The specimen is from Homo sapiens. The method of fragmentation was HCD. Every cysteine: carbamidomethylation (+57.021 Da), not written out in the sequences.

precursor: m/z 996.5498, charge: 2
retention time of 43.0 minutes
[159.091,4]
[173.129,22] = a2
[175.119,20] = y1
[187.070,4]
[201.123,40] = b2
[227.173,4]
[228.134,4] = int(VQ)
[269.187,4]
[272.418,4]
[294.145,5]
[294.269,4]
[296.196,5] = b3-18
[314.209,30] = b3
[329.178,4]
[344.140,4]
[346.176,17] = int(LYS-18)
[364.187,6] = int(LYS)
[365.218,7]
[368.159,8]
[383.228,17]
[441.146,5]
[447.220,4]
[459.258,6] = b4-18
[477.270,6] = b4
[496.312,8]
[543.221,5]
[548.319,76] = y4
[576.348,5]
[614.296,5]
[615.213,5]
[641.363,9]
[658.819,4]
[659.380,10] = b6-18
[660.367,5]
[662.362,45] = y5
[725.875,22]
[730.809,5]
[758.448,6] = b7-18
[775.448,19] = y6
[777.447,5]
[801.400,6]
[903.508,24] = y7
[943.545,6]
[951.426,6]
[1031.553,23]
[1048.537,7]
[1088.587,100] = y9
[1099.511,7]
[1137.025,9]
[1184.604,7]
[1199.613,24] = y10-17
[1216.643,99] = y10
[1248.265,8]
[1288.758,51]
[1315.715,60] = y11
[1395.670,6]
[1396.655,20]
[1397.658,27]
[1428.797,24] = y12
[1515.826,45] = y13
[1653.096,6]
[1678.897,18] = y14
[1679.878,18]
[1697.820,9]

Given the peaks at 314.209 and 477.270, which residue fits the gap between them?
The two peaks differ by 163.061; this matches tyrosine (Y), residue mass 163.063.

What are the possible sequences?
1) TVLYSLVQGQQLNPYLR | almost certain, 99%

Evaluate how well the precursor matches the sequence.
Theoretical m/z 996.5493; mass error +0.5 ppm.

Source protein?
Ubiquitin-protein ligase E3A (UBE3A, Q05086), residues 508 to 524.